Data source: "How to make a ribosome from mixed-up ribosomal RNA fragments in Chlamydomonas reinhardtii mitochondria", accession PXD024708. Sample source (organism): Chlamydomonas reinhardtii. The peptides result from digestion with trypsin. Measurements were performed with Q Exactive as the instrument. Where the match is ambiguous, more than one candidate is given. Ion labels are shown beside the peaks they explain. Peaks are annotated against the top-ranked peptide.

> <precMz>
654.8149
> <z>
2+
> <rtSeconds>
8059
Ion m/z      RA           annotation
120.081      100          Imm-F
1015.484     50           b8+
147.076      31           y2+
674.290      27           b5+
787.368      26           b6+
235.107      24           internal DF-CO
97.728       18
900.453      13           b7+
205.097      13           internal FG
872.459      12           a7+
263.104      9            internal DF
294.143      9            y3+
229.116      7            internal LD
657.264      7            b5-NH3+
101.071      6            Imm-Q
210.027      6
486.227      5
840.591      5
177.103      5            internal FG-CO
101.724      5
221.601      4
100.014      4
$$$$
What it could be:
* (pyro)-QRYNELLDFGA (0.99)
Elemental formula: C59H85N15O19
Calculated mass: 1307.6146 Da
Precursor error: +0.5 ppm
Bond coverage: 5 of 10
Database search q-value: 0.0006
Source protein: Small ribosomal subunit protein bS18c (CHLRE_09g388282v5, A0A2K3DDW6)
Organism: Chlamydomonas reinhardtii
Residues whose order the peaks leave open: Q1-E5, G10-A11